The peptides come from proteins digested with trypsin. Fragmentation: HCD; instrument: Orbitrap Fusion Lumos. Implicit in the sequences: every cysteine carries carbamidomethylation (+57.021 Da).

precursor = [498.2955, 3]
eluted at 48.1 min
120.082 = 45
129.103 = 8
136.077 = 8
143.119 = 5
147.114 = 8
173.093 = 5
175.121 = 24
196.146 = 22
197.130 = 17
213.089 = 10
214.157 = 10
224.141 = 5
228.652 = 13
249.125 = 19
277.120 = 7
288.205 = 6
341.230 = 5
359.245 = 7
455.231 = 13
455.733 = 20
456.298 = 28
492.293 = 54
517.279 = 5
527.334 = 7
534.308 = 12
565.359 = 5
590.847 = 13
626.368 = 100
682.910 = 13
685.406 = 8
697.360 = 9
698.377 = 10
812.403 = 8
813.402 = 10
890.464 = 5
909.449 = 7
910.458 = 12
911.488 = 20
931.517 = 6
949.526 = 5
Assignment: QIALRPEGTAPALR, probability 99%
Modified residues: none
Share of listed intensity explained: 53%
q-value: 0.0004
Fragment matches: y12 2+ 626.368; precursor-H2O 3+ 492.293; y4 456.298; y1 175.121; y13 2+ 682.910; y11 2+ 590.847; y4 2+ 228.652; y10 2+ 534.308; a2 214.157; y7 685.406; y3 359.245; y5 527.334; y2 288.205; b9-NH3 949.526; y3-H2O 341.230; b2-H2O 224.141; internal TA 173.093